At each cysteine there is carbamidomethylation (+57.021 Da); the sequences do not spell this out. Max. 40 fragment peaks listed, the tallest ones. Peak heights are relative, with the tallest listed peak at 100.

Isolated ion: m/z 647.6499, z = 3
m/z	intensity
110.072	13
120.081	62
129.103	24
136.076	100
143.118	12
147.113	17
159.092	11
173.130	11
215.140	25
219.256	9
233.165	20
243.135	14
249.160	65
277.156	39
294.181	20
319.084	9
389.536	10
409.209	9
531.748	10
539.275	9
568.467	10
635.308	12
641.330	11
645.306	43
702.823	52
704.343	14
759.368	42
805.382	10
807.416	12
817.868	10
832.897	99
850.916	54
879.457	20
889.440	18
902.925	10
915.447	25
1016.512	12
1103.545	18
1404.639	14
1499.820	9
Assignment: YLFLDGESHFEVELSR
Est. probability: 99%
Modified residues: none | Precursor mass error: -1.9 ppm | Precursor neutral mass: 1939.928 Da
Marked peaks: 110.072 -> H immonium; 120.081 -> F immonium; 136.076 -> Y immonium; 215.140 -> internal EL-CO; 243.135 -> internal EL; 249.160 -> a2; 277.156 -> b2; 531.748 -> b9²⁺; 645.306 -> y11²⁺; 702.823 -> y12²⁺; 759.368 -> y13²⁺; 832.897 -> y14²⁺; 879.457 -> y7; 889.440 -> y15²⁺; 1016.512 -> y8; 1103.545 -> y9; 1404.639 -> y12

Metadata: Source organism: Scophthalmus maximus. The sample: material: liver lipid droplets; time: 48 hours post-injection; treatment: PBS injection (control). The enzyme used for digestion was trypsin. MS2 spectra: HCD, acquired on Q Exactive HF.